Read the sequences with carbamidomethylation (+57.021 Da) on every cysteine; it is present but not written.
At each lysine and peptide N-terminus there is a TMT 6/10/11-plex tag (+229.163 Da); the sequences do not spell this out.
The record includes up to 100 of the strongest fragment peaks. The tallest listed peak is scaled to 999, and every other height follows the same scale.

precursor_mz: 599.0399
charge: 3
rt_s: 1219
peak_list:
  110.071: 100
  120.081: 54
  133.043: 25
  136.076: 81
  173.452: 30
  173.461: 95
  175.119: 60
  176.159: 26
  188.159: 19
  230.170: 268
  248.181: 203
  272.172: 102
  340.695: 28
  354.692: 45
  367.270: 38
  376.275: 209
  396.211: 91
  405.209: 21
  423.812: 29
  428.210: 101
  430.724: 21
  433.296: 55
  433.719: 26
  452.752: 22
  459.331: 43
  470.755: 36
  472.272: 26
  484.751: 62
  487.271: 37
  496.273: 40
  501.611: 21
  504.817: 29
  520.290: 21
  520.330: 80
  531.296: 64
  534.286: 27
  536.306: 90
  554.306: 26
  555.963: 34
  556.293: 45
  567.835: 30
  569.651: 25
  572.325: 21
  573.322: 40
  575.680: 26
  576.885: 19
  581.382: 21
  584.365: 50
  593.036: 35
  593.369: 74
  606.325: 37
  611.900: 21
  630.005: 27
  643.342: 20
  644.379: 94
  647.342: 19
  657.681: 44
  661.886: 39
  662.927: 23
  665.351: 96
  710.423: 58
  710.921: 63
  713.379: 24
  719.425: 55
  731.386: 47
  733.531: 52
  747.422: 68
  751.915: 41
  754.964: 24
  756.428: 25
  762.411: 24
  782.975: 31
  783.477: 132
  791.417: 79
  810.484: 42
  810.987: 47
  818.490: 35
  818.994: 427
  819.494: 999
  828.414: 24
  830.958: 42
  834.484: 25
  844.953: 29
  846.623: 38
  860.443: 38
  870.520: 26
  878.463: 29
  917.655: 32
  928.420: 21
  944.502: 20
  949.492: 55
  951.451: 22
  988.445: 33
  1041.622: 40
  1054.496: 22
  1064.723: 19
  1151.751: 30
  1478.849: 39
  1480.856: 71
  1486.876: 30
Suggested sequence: GGQTASFALKK
P(correct): 99%
Elemental formula: C73[13C]12H142N17[15N]3O21
Error: +0.4 ppm
Backbone bonds with an ion: 9 of 10
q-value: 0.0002
From protein: GTP-binding protein 1 (GTPBP1, O00178)
Position in protein: 457-467
Organism: Homo sapiens
Measured neutral mass: 1794.098 Da
Identified fragments:
ion	m/z
F immonium	120.08
intact tag	230.17
y2++	367.27
y1	376.28
y3++	423.81
y4++	459.33
b3	472.27
b4-NH3	556.29
b4	573.32
precursor-H2O+++	593.04
precursor-NH3+++	593.37
y7++	611.90
b10++	710.42
b10++ M+1	710.92
b6-H2O	713.38
b6	731.39
y2	733.53
y10++	754.96
y3	846.62
b7-H2O	860.44
b7	878.46
y4	917.66
b8	949.49
y5	1064.72
y6	1151.75

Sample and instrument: The biological source of the sample is Homo sapiens. The sample: material: sperm from semen; clinical group: normal. The proteins were cleaved with trypsin. Tandem mass spectra were obtained on Orbitrap Fusion by means of HCD fragmentation.